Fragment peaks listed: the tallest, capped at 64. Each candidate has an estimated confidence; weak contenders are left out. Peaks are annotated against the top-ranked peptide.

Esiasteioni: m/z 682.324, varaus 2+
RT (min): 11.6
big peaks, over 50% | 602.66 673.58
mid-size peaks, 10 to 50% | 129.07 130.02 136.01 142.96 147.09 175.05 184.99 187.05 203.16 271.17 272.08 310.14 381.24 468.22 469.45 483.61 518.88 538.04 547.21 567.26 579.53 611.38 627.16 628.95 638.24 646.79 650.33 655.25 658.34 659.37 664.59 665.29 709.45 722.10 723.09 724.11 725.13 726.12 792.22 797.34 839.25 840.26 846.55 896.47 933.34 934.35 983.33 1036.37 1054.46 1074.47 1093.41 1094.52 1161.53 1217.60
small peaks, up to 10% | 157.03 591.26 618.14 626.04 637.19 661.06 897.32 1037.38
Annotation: y1 147.09, y2 310.14, y3 381.24, y4 468.22, y5 567.26, y7 709.45, y8 846.55, y9 933.34, y10 1093.41, y10^2 547.21, y11^2 611.38, y12^2 646.79, b2 142.96, b3 271.17, b6 655.25, b8 797.34, b9 896.47, b10 983.33, b11 1054.46, b12 1217.60, y1-H2O 129.07, y1-NH3 130.02, b6-H2O 637.19, b11-H2O 1036.37, y6 or b6-NH3 638.24, parent-H2O^2 673.58, imm. Y 136.01, b9 isotope 897.32, y9 isotope 934.35, y10 isotope 1094.52
Proposed sequence: AAQC(cam)SHAAVSAYK - high
Chemical formula: C57H90N18O19S
Calculated mass: 1362.6350 Da
Intensity explained: 52%
Backbone bonds with an ion: 11 of 12
Protein match: Peptidyl-tRNA hydrolase 2, mitochondrial (PTRH2, Q9Y3E5)
Location: 83-95
Taxon: Homo sapiens
Neutral mass: 1362.633 Da

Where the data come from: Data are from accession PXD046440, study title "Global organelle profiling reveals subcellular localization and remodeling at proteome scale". Species listed for the study: Homo sapiens and Human coronavirus OC43. Sample conditions: strain: HEK293; material: cells. Proteolysis: trypsin. Measured on Orbitrap Fusion Lumos (HCD). Fragment tolerance: 0.5 m/z.